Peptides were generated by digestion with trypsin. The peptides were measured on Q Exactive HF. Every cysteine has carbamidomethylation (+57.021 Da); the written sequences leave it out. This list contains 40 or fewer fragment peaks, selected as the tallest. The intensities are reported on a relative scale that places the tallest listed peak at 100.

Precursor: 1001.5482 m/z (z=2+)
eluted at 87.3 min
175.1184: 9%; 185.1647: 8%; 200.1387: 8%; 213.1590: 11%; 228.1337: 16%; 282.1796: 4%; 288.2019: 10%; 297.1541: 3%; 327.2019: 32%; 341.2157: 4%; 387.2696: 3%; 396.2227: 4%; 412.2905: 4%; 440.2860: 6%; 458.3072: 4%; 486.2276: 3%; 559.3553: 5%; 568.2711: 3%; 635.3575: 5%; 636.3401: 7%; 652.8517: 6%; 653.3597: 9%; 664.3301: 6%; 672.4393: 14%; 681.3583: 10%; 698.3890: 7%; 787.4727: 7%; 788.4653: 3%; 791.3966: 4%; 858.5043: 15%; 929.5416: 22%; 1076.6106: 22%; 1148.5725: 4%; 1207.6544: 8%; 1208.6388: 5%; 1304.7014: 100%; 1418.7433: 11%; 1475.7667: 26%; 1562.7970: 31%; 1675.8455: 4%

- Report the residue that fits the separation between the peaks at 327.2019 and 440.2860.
  The two peaks differ by 113.0841; this matches leucine or isoleucine (L/I), residue mass 113.0841.

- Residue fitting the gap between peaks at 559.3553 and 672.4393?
  The spacing comes out at 113.0840. That corresponds to leucine or isoleucine (L/I), residue mass 113.0841.

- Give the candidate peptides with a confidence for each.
  VLNLSGNPMFAADLTAVLR
Confidence in the match: very high, 99%
Competing matches: none

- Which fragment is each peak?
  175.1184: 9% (y1); 185.1647: 8% (a2); 200.1387: 8% (internal-LN-CO); 213.1590: 11% (b2); 228.1337: 16% (internal-LN); 282.1796: 4% (n/a); 288.2019: 10% (y2); 297.1541: 3% (n/a); 327.2019: 32% (b3); 341.2157: 4% (internal-LNL); 387.2696: 3% (y3); 396.2227: 4% (n/a); 412.2905: 4% (a4); 440.2860: 6% (b4); 458.3072: 4% (y4); 486.2276: 3% (n/a); 559.3553: 5% (y5); 568.2711: 3% (n/a); 635.3575: 5% (n/a); 636.3401: 7% (n/a); 652.8517: 6% (y12^2); 653.3597: 9% (n/a); 664.3301: 6% (n/a); 672.4393: 14% (y6); 681.3583: 10% (b7-NH3); 698.3890: 7% (b7); 787.4727: 7% (y7); 788.4653: 3% (n/a); 791.3966: 4% (n/a); 858.5043: 15% (y8); 929.5416: 22% (y9); 1076.6106: 22% (y10); 1148.5725: 4% (n/a); 1207.6544: 8% (y11); 1208.6388: 5% (n/a); 1304.7014: 100% (y12); 1418.7433: 11% (y13); 1475.7667: 26% (y14); 1562.7970: 31% (y15); 1675.8455: 4% (n/a)

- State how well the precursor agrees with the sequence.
  Calc. m/z 1001.5431, error +5.0 ppm.

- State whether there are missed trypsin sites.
  Zero.